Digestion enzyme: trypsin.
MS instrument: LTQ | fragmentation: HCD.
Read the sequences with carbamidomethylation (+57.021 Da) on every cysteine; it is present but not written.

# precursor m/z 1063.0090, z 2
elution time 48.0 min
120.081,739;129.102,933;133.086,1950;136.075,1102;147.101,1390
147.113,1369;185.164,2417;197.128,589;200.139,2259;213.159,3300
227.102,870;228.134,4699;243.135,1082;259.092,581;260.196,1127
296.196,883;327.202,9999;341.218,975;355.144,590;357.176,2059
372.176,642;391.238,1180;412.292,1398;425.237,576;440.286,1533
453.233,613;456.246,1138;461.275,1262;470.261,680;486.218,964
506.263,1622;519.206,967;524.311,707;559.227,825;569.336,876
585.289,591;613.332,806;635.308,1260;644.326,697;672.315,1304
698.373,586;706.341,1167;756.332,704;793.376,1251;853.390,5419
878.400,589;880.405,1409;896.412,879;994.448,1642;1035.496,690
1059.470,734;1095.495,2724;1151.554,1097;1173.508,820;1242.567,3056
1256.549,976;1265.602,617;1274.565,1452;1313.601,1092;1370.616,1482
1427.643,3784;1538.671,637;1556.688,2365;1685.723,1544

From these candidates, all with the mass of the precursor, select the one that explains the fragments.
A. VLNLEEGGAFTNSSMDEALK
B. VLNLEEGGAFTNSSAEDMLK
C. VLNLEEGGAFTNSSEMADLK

Final answer: B, VLNLEEGGAFTNSSAEDMLK. b and y ions matched to peaks: 18 for A, 20 for B and 18 for C.

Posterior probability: 99%
Labelled peaks: Imm-F = 120.081, y1-H2O = 129.102, y1 = 147.113, a2 = 185.164, int LN-CO = 200.139, b2 = 213.159, int LN = 228.134, int LE = 243.135, int EE = 259.092, y2 = 260.196, b3 = 327.202, int LNL = 341.218, int NLE = 357.176, int LEE = 372.176, y3 = 391.238, a4 = 412.292, b4 = 440.286, int LNLE = 470.261, int NLEE = 486.218, y4 = 506.263, y5 = 635.308, b6 = 698.373, y6 = 706.341, y7 = 793.376, y8 = 880.405, y9 = 994.448, y10 = 1095.495, y11 = 1242.567, y12 = 1313.601, y13 = 1370.616, y14 = 1427.643, y15-H2O = 1538.671, y15 = 1556.688, y16 = 1685.723